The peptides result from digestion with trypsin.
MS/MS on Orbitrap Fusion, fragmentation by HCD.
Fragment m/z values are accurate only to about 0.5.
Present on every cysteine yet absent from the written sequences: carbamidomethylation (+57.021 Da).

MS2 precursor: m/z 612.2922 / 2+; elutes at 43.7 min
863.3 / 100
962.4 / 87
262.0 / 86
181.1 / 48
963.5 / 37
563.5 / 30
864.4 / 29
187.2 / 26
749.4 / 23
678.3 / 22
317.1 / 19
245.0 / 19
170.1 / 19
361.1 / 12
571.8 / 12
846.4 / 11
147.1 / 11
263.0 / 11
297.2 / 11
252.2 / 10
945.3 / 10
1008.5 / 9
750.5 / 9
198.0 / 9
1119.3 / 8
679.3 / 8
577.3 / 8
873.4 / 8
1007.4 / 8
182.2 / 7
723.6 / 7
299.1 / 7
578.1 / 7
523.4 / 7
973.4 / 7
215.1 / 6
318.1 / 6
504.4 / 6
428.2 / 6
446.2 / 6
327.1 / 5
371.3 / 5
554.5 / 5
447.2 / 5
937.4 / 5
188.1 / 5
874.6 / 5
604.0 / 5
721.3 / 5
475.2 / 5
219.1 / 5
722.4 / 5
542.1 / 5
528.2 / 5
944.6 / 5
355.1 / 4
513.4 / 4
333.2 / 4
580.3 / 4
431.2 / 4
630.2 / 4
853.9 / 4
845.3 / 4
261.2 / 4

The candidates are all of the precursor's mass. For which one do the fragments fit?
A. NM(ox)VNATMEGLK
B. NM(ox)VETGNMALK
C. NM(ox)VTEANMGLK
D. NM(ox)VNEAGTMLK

Option A. Matched fragment ions of the b and y series: 11 for A, 6 for B, 6 for C and 8 for D.

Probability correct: 0.99
Annotation:
| m/z | ion |
|---|---|
| 147.1 | y1 |
| 245.0 | b2-NH3 |
| 262.0 | b2 |
| 299.1 | y3-H2O |
| 317.1 | y3 |
| 361.1 | b3 |
| 428.2 | y4-H2O |
| 446.2 | y4 |
| 475.2 | b4 |
| 528.2 | b5-H2O |
| 577.3 | y5 |
| 630.2 | b6-NH3 |
| 678.3 | y6 |
| 679.3 | y6 13C |
| 749.4 | y7 |
| 750.5 | y7 13C |
| 845.3 | y8-H2O |
| 846.4 | y8-NH3 |
| 863.3 | y8 |
| 864.4 | y8 13C |
| 945.3 | y9-NH3 |
| 962.4 | y9 |
| 963.5 | y9 13C |